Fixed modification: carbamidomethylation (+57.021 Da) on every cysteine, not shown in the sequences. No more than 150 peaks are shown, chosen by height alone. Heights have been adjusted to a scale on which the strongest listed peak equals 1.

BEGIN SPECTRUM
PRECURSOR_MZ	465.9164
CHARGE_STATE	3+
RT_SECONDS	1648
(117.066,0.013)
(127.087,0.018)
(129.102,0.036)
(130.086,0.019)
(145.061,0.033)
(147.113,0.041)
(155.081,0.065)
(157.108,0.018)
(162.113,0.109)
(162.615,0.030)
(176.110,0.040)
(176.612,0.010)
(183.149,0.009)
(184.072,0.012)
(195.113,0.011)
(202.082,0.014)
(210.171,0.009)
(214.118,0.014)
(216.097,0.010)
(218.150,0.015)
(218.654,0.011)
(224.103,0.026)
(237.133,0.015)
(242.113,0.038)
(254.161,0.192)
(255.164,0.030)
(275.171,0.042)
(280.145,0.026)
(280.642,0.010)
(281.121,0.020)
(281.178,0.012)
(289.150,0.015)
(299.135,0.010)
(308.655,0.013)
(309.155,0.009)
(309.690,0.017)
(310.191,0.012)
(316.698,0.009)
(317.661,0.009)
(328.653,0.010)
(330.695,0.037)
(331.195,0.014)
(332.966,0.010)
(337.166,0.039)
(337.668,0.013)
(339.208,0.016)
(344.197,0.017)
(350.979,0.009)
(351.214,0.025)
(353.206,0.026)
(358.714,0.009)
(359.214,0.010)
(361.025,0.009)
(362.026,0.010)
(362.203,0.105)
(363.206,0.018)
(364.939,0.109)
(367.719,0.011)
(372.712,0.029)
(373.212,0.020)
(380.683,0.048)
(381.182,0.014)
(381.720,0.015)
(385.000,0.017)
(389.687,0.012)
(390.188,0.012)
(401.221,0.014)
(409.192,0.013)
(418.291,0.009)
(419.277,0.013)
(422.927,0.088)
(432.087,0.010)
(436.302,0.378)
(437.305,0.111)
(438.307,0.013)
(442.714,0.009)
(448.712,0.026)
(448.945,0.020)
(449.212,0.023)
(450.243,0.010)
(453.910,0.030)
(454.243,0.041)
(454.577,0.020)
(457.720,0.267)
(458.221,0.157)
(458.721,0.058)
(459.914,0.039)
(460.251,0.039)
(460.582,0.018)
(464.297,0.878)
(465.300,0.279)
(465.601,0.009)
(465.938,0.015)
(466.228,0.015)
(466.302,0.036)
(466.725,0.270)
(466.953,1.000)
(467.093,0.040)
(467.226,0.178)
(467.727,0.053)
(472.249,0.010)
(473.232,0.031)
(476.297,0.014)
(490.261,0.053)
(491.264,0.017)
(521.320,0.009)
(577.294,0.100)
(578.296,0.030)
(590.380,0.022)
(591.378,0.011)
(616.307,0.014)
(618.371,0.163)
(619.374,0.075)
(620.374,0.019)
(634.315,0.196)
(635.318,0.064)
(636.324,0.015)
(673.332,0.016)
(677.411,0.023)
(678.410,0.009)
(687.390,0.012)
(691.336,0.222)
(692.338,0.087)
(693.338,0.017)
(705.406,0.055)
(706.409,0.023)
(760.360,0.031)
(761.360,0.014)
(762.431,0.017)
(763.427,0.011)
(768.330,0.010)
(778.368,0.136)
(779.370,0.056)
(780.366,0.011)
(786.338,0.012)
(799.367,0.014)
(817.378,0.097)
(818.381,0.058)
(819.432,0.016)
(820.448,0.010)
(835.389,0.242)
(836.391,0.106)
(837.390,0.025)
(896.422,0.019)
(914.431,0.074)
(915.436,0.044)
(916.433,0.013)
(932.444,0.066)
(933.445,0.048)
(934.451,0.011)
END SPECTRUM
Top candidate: RPPLPGSGGSQSGAK
Posterior probability: 99%
Monoisotopic mass: 1394.7266 Da
Bonds covered: 13 of 14
Neutral mass: 1394.727 Da
Order not fixed by the main ion series: R1-P2
Ions assigned: 464.297 b4, 436.302 a4, 465.300 b4 M+1, 457.720 y11-H2O^2, 835.389 y10, 691.336 y8, 634.315 y7, 254.161 b2, 618.371 b6, 458.221 y11-H2O^2 M+1, 778.368 y9, 437.305 a4 M+1, 836.391 y10 M+1, 362.203 y4, 577.294 y6, 817.378 y10-H2O, 692.338 y8 M+1, 619.374 b6 M+1, 914.431 y11-H2O, 932.444 y11, 155.081 internal PG, 635.318 y7 M+1, 458.721 y11-H2O^2 M+2, 818.381 y10-H2O M+1, 779.370 y9 M+1, 705.406 b7, 490.261 y5, 380.683 y9-H2O^2, 933.445 y11 M+1, 915.436 y11-H2O M+1, 275.171 y3, 147.113 y1, 176.110 b3^2, 460.251 precursor-H2O^3 M+1, 459.914 precursor-H2O^3, 337.166 y8-H2O^2, 242.113 internal PGS, 129.102 y1-H2O, 145.061 internal GS, 473.232 y5-NH3, 760.360 y9-H2O, 255.164 b2 M+1, 578.296 y6 M+1, 372.712 b8-H2O^2, 280.145 y6-H2O^2, 353.206 b7^2, 224.103 internal PGS-H2O, 351.214 b3, 837.390 y10 M+2, 677.411 a7, 706.409 b7 M+1, 590.380 a6, 373.212 b8-H2O^2 M+1, 620.374 b6 M+2, 130.086 y1-NH3, 460.582 precursor-H2O^3 M+2, 363.206 y4 M+1, 127.087 internal PG-CO, 693.338 y8 M+2, 491.264 y5 M+1, 309.690 b6^2, 762.431 b8, 673.332 y8-H2O, 218.150 y2, 381.720 b8^2, 237.133 b2-NH3, 636.324 y7 M+2, 289.150 y6^2, 616.307 y7-H2O, 401.221 b9-H2O^2, 202.082 internal GSG, 761.360 y9-H2O M+1, 381.182 y9-H2O^2 M+1, 337.668 y8-H2O^2 M+1, 916.433 y11-H2O M+2, 308.655 y7-H2O^2, 117.066 internal GS-CO, 438.307 a4 M+2, 409.192 y10-H2O^2, 184.072 internal GSG-H2O, 389.687 y9^2, 687.390 b7-H2O, 310.191 b6^2 M+1, 390.188 y9^2 M+1, 281.178 b5^2, 934.451 y11 M+2, 195.113 internal PP, 591.378 a6 M+1, 216.097 internal SQ, 299.135 internal PGSG, 176.612 b3^2 M+1, 472.249 y5-H2O, 317.661 y7^2, 678.410 a7 M+1, 309.155 y7-H2O^2 M+1

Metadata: Biological source: Homo sapiens. Peptides were fragmented with HCD.